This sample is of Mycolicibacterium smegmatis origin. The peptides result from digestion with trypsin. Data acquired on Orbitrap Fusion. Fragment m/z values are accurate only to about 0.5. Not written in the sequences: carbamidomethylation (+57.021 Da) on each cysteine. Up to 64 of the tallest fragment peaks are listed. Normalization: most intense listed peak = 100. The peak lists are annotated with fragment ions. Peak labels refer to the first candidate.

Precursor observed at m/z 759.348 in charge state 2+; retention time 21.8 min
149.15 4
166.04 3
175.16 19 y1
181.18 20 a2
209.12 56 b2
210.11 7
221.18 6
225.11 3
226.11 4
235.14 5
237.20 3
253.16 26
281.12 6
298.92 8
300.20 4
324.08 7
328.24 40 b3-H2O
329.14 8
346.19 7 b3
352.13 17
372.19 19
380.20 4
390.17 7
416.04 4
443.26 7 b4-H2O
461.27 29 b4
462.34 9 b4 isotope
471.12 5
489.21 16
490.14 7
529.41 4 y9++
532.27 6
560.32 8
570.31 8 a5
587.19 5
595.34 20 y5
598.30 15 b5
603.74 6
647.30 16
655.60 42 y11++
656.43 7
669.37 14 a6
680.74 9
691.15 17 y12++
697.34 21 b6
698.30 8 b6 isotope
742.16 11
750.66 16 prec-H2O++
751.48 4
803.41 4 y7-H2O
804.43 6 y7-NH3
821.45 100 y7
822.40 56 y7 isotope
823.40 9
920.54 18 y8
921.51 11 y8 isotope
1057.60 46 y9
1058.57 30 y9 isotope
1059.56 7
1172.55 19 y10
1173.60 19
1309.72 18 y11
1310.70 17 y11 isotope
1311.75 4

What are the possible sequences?
HAHDHVPESGFER (99%)